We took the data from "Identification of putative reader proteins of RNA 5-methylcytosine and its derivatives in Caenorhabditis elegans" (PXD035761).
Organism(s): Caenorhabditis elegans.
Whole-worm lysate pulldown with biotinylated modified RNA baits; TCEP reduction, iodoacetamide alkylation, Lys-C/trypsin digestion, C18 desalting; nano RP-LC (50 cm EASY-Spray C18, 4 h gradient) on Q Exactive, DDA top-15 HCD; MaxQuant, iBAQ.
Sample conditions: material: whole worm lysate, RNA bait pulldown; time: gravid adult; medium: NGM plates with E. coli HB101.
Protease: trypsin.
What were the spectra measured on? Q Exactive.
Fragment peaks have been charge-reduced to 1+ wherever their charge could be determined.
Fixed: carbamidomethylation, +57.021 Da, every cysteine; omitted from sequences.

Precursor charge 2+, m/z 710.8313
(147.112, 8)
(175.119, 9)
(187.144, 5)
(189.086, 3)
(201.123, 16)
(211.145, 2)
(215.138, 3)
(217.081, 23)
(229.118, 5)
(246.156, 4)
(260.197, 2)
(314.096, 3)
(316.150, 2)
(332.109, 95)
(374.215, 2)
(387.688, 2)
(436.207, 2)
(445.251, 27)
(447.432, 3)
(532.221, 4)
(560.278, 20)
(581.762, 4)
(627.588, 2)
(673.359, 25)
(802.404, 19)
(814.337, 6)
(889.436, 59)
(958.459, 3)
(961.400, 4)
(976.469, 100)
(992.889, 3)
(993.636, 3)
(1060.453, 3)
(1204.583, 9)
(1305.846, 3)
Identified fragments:
m/z 175.119: y(1)
m/z 189.086: a(2)
m/z 201.123: internal LS
m/z 217.081: b(2)
m/z 229.118: internal DL
m/z 314.096: b(3)-H2O
m/z 316.150: internal DLS
m/z 332.109: b(3)
m/z 374.215: y(3)
m/z 445.251: y(4)
m/z 532.221: b(5)
m/z 560.278: y(5)
m/z 673.359: y(6)
m/z 802.404: y(7)
m/z 889.436: y(8)
m/z 958.459: y(9)-H2O
m/z 976.469: y(9)
m/z 1204.583: y(11)
Peptide call: TDDLSSELDAAQR [99%]
Modifications: none
Precursor mass error: +0.2 ppm
Intensity explained: 88%
Precursor neutral mass: 1419.648 Da
Stretches of unproven order: T1-D2, A11-Q12